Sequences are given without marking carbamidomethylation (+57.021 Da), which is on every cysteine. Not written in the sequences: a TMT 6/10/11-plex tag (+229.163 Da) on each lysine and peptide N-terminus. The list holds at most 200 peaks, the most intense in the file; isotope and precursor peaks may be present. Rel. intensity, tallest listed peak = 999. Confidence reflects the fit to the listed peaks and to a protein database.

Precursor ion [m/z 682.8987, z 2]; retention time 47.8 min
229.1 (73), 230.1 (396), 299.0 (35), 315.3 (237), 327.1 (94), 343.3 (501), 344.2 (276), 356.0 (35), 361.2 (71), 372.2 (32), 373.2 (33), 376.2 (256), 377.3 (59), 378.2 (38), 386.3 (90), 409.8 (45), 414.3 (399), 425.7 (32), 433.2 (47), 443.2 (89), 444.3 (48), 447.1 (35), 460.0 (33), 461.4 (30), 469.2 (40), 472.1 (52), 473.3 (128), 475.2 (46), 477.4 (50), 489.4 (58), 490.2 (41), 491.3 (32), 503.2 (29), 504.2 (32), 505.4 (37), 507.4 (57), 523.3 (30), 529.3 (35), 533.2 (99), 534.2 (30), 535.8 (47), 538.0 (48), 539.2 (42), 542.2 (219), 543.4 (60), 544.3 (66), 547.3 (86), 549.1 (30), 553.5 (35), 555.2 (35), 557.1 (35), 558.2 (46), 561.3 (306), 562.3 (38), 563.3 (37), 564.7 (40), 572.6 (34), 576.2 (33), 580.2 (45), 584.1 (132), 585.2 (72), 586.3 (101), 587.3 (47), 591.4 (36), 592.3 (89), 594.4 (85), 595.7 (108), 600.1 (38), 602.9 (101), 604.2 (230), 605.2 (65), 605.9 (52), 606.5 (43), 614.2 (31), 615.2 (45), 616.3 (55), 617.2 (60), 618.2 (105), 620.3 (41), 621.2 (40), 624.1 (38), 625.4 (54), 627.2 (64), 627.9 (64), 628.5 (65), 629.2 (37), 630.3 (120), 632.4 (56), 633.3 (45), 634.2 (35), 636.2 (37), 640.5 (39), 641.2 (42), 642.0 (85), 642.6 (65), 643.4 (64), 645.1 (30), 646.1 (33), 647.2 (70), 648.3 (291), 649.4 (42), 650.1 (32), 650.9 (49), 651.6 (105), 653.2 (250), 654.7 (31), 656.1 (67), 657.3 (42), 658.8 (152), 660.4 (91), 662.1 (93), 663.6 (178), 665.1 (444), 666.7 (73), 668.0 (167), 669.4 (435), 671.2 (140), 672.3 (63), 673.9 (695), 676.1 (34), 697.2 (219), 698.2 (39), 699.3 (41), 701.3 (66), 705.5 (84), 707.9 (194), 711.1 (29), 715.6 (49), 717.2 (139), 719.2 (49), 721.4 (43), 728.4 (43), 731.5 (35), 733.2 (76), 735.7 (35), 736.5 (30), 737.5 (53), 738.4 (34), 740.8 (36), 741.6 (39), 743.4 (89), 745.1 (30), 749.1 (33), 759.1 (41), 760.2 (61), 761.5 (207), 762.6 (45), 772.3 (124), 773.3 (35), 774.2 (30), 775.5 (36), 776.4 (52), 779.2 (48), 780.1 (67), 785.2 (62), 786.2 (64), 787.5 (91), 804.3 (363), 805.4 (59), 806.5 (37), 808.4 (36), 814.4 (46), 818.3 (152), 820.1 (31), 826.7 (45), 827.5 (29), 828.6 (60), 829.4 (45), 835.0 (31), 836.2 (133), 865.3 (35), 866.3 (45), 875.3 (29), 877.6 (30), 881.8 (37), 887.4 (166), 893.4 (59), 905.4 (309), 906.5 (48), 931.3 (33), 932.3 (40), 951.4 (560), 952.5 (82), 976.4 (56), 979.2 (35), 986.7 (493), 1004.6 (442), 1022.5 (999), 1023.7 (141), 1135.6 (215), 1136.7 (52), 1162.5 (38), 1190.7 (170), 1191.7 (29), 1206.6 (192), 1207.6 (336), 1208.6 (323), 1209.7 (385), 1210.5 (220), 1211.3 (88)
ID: LAFSLGSVWR
Confidence: 0.99
Modified residues: only the fixed ones
Chemical formula: C62[13C]4H102N15[15N]O15
Calculated mass: 1363.7815 Da
Share of listed intensity explained: 36%
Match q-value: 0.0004
Protein's organism: Homo sapiens
Observed mass: 1363.783 Da
Order not shown by the fragments: none
Peak identities: {"315.3": "a1", "343.3": "b1", "361.2": "y2", "386.3": "a2", "414.3": "b2", "443.2": "y3-17", "533.2": "a3", "547.3": "y4", "561.3": "b3", "562.3": "b3 13C", "586.3": "y5-18", "604.2": "y5", "605.2": "y5 13C", "630.3": "b4-18", "648.3": "b4", "649.4": "b4 13C", "673.9": "prec-18^2", "717.2": "y6", "743.4": "b5-18", "761.5": "b5", "762.6": "b5 13C", "804.3": "y7", "805.4": "y7 13C", "818.3": "b6", "887.4": "b7-18", "905.4": "b7", "906.5": "b7 13C", "951.4": "y8", "952.5": "y8 13C", "1004.6": "b8", "1022.5": "y9", "1190.7": "b9", "1191.7": "b9 13C"}

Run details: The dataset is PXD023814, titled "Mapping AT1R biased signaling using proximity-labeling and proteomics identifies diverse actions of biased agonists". This sample is of Homo sapiens origin. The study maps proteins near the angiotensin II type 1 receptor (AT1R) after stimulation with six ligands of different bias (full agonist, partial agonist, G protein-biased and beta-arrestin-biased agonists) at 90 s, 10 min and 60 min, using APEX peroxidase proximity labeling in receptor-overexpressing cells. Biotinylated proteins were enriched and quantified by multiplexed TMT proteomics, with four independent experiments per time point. Protease: trypsin. Frag. method: CID. Expect fragment mass errors of up to 0.5 m/z.